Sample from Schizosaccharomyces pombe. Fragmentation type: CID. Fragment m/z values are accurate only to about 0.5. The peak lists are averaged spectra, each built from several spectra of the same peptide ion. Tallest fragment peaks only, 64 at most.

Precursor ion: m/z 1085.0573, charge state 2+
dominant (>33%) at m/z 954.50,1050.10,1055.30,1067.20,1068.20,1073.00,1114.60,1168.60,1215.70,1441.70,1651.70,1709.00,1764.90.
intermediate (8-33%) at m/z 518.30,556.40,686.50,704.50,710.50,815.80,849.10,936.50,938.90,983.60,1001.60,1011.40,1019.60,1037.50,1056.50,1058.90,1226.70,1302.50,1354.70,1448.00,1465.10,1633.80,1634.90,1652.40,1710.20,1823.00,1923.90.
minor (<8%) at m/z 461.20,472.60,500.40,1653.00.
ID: SGLFLPLSSVITSYNENTNL (prob. 99%)
Chemical formula: C97H153N23O33
Bond coverage: 11 of 19
Labelled peaks:
y4	461.20
y6	704.50
y8	954.50
y9	1055.30
y10	1168.60
y12	1354.70
y13	1441.70
y15	1651.70
y16	1764.90
b5	518.30
b10	1001.60
b11	1114.60
b12	1215.70
b16	1709.00
b17	1823.00
b18	1923.90
y8-H2O	936.50
y9-H2O	1037.50
y15-H2O	1633.80
b5-H2O	500.40
b7-H2O	710.50
b10-H2O	983.60
y9+i	1056.50
y15-H2O+i	1634.90
b16+i	1710.20